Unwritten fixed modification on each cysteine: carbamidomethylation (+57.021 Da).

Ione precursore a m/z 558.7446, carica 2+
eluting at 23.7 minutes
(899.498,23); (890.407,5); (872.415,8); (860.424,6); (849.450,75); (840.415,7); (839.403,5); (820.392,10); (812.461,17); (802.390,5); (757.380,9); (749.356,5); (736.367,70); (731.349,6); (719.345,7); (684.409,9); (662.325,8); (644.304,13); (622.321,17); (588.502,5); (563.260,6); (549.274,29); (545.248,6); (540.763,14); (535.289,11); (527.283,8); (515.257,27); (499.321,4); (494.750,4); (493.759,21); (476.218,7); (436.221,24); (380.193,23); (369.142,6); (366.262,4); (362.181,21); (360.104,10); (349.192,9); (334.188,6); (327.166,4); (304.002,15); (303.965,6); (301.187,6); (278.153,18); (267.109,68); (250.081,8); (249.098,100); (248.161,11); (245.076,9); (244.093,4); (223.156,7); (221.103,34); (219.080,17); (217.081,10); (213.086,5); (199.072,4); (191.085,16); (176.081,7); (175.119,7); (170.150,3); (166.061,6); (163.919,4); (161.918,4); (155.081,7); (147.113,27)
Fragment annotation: 175.119 y1, 217.081 a2, 245.076 b2, 360.104 b3, 515.257 y4, 644.304 y5, 757.380 y6, 872.415 y7
Peptide call: DEDLEPQDR
Confidence: highly likely
Molecular formula: C44H69N13O21 | Explained intensity: 10% | Backbone bonds with an ion: 5 of 8 | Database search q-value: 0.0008 | Observed mass: 1115.475 Da

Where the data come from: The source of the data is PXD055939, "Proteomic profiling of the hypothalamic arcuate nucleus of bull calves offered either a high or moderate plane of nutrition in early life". organism=Bos taurus. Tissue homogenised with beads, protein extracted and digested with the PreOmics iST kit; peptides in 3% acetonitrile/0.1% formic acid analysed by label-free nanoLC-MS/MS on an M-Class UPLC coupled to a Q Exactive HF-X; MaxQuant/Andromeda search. Recorded for this sample: material: hypothalamic arcuate nucleus. Proteolysis: trypsin. Fragmentation technique: HCD.